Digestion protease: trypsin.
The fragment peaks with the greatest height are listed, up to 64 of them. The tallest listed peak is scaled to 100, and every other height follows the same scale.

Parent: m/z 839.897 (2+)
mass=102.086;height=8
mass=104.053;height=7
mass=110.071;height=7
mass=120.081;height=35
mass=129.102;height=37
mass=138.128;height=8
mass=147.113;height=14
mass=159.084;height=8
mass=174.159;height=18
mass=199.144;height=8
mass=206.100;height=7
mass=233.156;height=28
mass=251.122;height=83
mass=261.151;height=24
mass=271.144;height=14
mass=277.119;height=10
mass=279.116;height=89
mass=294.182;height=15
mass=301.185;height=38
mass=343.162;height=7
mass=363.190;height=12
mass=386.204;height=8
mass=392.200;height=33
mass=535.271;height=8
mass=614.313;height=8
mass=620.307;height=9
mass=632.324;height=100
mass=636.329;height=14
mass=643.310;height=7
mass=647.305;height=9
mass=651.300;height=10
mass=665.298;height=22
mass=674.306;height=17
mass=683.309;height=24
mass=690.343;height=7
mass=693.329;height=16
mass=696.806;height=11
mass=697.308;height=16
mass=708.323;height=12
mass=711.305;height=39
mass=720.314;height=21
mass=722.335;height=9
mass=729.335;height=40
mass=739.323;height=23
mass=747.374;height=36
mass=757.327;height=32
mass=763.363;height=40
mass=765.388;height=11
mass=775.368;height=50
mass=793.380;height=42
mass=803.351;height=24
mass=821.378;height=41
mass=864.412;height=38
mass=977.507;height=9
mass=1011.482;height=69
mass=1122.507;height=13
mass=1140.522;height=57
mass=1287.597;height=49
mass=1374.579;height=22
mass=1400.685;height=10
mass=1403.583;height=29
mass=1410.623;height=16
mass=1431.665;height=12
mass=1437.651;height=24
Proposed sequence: MFLFEFTMPTASEK
Conf.: firm
Mods: none | Elemental formula: C78H115N15O22S2 | Bonds covered: 10 of 13 | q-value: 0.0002
Annotation: 147.113 = y1, 363.190 = y3, 535.271 = y5, 632.324 = y6, 763.363 = y7, 864.412 = y8, 1011.482 = y9, 1140.522 = y10, 1287.597 = y11, 1400.685 = y12, 279.116 = b2, 392.200 = b3, 129.102 = y1-H2O, 614.313 = y6-H2O, 1122.507 = y10-H2O, 251.122 = a2, 277.119 = int(FE), 104.053 = imm(M), 120.081 = imm(F)